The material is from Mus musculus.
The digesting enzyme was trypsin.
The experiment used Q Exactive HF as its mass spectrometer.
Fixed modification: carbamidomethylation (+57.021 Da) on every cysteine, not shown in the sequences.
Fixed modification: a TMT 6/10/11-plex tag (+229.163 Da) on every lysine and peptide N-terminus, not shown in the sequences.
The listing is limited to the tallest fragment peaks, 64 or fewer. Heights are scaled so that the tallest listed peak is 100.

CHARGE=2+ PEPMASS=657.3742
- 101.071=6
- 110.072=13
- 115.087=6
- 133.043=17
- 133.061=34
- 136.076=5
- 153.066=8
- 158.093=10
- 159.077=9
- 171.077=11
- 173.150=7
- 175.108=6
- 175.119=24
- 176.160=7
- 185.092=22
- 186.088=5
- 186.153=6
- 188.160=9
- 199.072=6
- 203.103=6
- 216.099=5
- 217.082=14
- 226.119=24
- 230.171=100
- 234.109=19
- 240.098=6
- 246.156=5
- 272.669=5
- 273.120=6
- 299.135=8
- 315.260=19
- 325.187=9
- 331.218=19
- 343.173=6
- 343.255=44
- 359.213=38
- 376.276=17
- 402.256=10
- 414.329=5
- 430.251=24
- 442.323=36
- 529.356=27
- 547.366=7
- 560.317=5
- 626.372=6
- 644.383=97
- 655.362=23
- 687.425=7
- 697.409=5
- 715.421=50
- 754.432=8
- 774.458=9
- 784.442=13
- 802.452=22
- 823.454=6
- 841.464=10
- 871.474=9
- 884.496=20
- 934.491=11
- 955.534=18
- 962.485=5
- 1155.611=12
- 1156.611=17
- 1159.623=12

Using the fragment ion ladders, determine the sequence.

Precursor at m/z 657.3742 and 2+, hence neutral mass 1312.734 Da.

y ladder from the C-terminus, baseline water + proton = 19.018:
y1 175.119: +156.101 = R
y2 246.156: +71.037 = A
y 560.317: +314.161 = a stretch that the mass alone does not identify
y 884.496: +324.179 = a stretch that the mass alone does not identify
y 955.534: +71.038 = A
Between the last y ion and the whole peptide (MH+): 358.21 = E with the terminal +229.16

The b series goes from the N-terminus, and its starting value is a proton (1.007):
b1 359.213: +358.206 = E with the terminal +229.16
b2 430.251: +71.038 = A
b4 655.362: +225.111 = maybe P + Q; order not shown
b5 754.432: +99.070 = V
b6 841.464: +87.032 = S

Across the two ladders, b 841.464 to the complement of y 246.156: 227.13 = maybe A + R, or L/I + N, or Q + V; order not shown

Together the steps give EA(225.111 Da)VS(227.13 Da)AR, with each open stretch written as its mass.

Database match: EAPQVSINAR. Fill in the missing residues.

The gap of 225.111 is PQ, calculated 225.111.
The gap of 227.13 is IN, calculated 227.127.
Peptide mass: 1312.730 Da (calculated).

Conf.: confident
Assignments:
imm Q 101.071
y1-NH3 158.093
y1 175.119
whole tag 230.171
y2 246.156
PQV internal 325.187
a1 331.218
y3-NH3 343.173
b1 359.213
a2 402.256
b2 430.251
y5 560.317
b4 655.362
b5 754.432
b6-H2O 823.454
b6 841.464
y8 884.496
y9 955.534